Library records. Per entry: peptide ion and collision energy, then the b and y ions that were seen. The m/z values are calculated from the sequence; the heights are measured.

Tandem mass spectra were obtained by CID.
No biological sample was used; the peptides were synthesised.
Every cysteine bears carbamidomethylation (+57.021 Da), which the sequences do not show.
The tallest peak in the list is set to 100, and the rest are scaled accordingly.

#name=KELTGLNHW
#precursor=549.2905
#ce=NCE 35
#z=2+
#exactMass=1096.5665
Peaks
205.097 [18] y1
258.145 [9] b2
342.156 [22] y2
371.229 [16] b3
447.246 [100] b8²⁺
456.199 [87] y3
472.277 [11] b4
529.298 [4] b5
569.283 [7] y4
626.305 [40] y5
642.382 [18] b6
727.352 [49] y6
756.425 [33] b7
840.436 [67] y7
893.484 [49] b8
969.479 [80] y8

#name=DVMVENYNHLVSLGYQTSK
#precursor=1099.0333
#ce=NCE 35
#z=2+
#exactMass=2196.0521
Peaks
335.193 [5] y3
346.143 [4] b3
445.212 [8] b4
463.251 [6] y4
574.254 [3] b5
608.277 [1] b10²⁺
616.835 [1] y11²⁺
626.314 [8] y5
657.811 [1] b11²⁺
683.336 [46] y6
688.297 [2] b6
701.327 [1] b12²⁺
755.388 [2] y13²⁺
757.869 [1] b13²⁺
786.380 [2] b14²⁺
796.420 [21] y7
812.410 [19] y14²⁺
851.360 [8] b7
867.911 [4] b15²⁺
876.931 [11] y15²⁺
883.452 [100] y8
926.465 [20] y16²⁺
931.941 [2] b16²⁺
965.403 [6] b8
982.520 [41] y9
991.986 [29] y17²⁺
1025.981 [1] b18²⁺
1041.520 [31] y18²⁺
1102.462 [6] b9
1215.546 [37] b10
1232.663 [24] y11
1314.615 [86] b11
1346.706 [30] y12
1401.647 [10] b12
1509.770 [14] y13
1514.731 [17] b13
1571.752 [8] b14
1623.812 [15] y14
1734.816 [10] b15
1752.855 [12] y15
1851.924 [1] y16
1862.874 [8] b16
1963.922 [3] b17

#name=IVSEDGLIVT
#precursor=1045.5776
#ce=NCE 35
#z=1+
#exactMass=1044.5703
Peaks
502.324 [3] y5
544.261 [4] b5
601.283 [4] b6
714.367 [43] b7
746.393 [2] y7
827.451 [79] b8
833.425 [6] y8
926.519 [100] b9

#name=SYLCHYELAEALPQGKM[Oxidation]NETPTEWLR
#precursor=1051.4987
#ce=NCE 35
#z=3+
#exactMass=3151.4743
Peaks
364.187 [3] b3
474.282 [7] y3
633.777 [5] b10²⁺
661.276 [7] b5
669.295 [4] b11²⁺
704.373 [3] y5
710.848 [3] y11²⁺
725.837 [3] b12²⁺
739.359 [11] y12²⁺
774.364 [3] b13²⁺
801.425 [21] y6
803.388 [7] y13²⁺
824.340 [9] b6
838.393 [4] b14²⁺
851.914 [100] y14²⁺
866.904 [13] b15²⁺
902.473 [20] y7
908.457 [12] y15²⁺
930.951 [20] b16²⁺
943.975 [8] y16²⁺
953.382 [12] b7
1004.469 [5] b17²⁺
1008.496 [17] y17²⁺
1031.516 [58] y8
1044.015 [7] y18²⁺
1066.466 [9] b8
1100.557 [13] y19²⁺
1126.012 [11] b19²⁺
1137.503 [9] b9
1145.559 [11] y9
1165.078 [5] y20²⁺
1176.535 [3] b20²⁺
1246.610 [37] y21²⁺
1266.546 [11] b10
1275.586 [3] b22²⁺
1292.594 [11] y10
1315.139 [8] y22²⁺
1337.583 [20] b11
1450.667 [42] b12
1451.697 [46] y24²⁺
1477.710 [4] y12
1489.689 [4] b25²⁺
1675.778 [3] b14
1702.822 [11] y14
1732.800 [1] b15

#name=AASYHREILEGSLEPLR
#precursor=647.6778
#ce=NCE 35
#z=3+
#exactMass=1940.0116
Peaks
314.195 [1] y5²⁺
343.672 [1] b6²⁺
385.256 [37] y3
386.222 [7] y7²⁺
408.193 [16] b7²⁺
450.743 [31] y8²⁺
464.735 [51] b8²⁺
507.285 [12] y9²⁺
514.298 [45] y4
521.277 [54] b9²⁺
530.236 [6] b5
563.827 [3] y10²⁺
585.799 [71] b10²⁺
614.309 [42] b11²⁺
627.382 [34] y5
628.348 [8] y11²⁺
657.826 [19] b12²⁺
686.337 [2] b6
706.399 [24] y12²⁺
714.414 [40] y6
771.436 [78] y7
774.928 [47] y13²⁺
778.889 [51] b14²⁺
815.379 [8] b7
827.415 [2] b15²⁺
856.460 [27] y14²⁺
883.957 [5] b16²⁺
900.479 [100] y8
928.464 [14] b8
935.495 [2] y16²⁺
1013.563 [22] y9
1041.548 [9] b9
1126.647 [2] y10
1170.590 [3] b10

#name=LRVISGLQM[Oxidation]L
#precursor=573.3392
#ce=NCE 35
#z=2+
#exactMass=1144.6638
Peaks
270.192 [8] b2
279.137 [21] y2
313.703 [2] b6²⁺
369.261 [5] b3
370.245 [3] b7²⁺
407.196 [17] y3
434.274 [6] b8²⁺
482.345 [57] b4
507.792 [100] b9²⁺
516.797 [28] y9²⁺
520.280 [19] y4
626.398 [6] b6
664.333 [40] y6
739.482 [42] b7
777.417 [6] y7
867.541 [51] b8
876.486 [11] y8
1014.576 [5] b9
1032.587 [3] y9

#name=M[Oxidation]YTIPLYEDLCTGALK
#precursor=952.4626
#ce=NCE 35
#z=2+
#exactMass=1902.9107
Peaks
311.106 [5] b2
412.154 [5] b3
489.303 [2] y5
525.238 [4] b4
649.334 [2] y6
690.347 [6] y12²⁺
746.889 [2] y13²⁺
762.418 [2] y7
877.445 [4] y8
898.438 [2] b7
1006.487 [8] y9
1169.551 [8] y10
1282.635 [2] y11
1379.688 [100] y12
1492.772 [5] y13
1593.819 [4] y14

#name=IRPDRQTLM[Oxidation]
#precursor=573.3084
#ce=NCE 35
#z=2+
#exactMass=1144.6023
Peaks
270.192 [36] b2
434.243 [18] b7²⁺
482.272 [100] b4
490.785 [55] b8²⁺
664.345 [55] y5
876.424 [64] y7

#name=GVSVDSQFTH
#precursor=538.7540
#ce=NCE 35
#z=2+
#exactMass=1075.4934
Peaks
156.077 [3] y1
157.097 [5] b2
244.129 [11] b3
257.124 [7] y2
343.198 [11] b4
404.193 [22] y3
417.193 [2] y7²⁺
458.225 [16] b5
510.243 [5] y9²⁺
532.251 [6] y4
619.283 [35] y5
673.315 [13] b7
734.310 [100] y6
820.384 [5] b8
833.379 [26] y7
920.411 [69] y8
921.431 [26] b9

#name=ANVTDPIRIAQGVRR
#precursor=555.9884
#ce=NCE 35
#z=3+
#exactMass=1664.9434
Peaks
175.119 [8] y1
186.087 [18] b2
244.159 [2] y4²⁺
285.156 [6] b3
308.188 [1] y5²⁺
331.220 [1] y2
343.706 [2] y6²⁺
386.203 [3] b4
400.248 [2] y7²⁺
430.288 [3] y3
434.238 [2] b8²⁺
478.299 [5] y8²⁺
487.310 [5] y4
490.780 [1] b9²⁺
501.230 [7] b5
526.298 [12] b10²⁺
534.841 [4] y9²⁺
583.367 [100] y10²⁺
598.283 [3] b6
615.369 [5] y5
618.838 [1] b12²⁺
640.881 [20] y11²⁺
668.373 [4] b13²⁺
686.406 [2] y6
691.405 [54] y12²⁺
711.367 [8] b7
740.939 [49] y13²⁺
746.423 [28] b14²⁺
797.960 [4] y14²⁺
799.490 [2] y7
867.468 [1] b8
1051.589 [1] b10

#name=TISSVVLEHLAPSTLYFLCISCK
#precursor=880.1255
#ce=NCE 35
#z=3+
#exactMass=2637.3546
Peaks
302.171 [2] b3
307.143 [17] y2
334.149 [1] y5²⁺
389.203 [1] b4
394.175 [37] y3
464.225 [2] y7²⁺
483.766 [4] b9²⁺
488.271 [3] b5
507.260 [13] y4
540.308 [5] b10²⁺
545.757 [4] y8²⁺
575.827 [14] b11²⁺
587.340 [2] b6
602.299 [5] y9²⁺
624.353 [4] b12²⁺
652.823 [3] y10²⁺
667.290 [56] y5
667.869 [15] b13²⁺
696.339 [3] y11²⁺
700.424 [8] b7
718.393 [6] b14²⁺
744.865 [99] y12²⁺
774.935 [11] b15²⁺
780.374 [33] y6
829.467 [5] b8
836.925 [9] y14²⁺
856.467 [22] b16²⁺
905.455 [7] y15²⁺
927.443 [34] y7
930.001 [25] b17²⁺
966.525 [7] b9
969.976 [3] y16²⁺
986.543 [40] b18²⁺
1026.518 [4] y17²⁺
1066.558 [32] b19²⁺
1076.052 [8] y18²⁺
1079.609 [8] b10
1090.506 [49] y8
1123.100 [88] b20²⁺
1125.587 [4] y19²⁺
1150.647 [100] b11
1166.616 [89] b21²⁺
1169.103 [5] y20²⁺
1203.590 [9] y9
1212.619 [18] y21²⁺
1246.632 [24] b22²⁺
1247.699 [10] b12
1304.638 [2] y10
1334.731 [3] b13
1391.670 [2] y11
1435.779 [3] b14
1488.723 [14] y12
1548.863 [6] b15
1711.927 [2] b16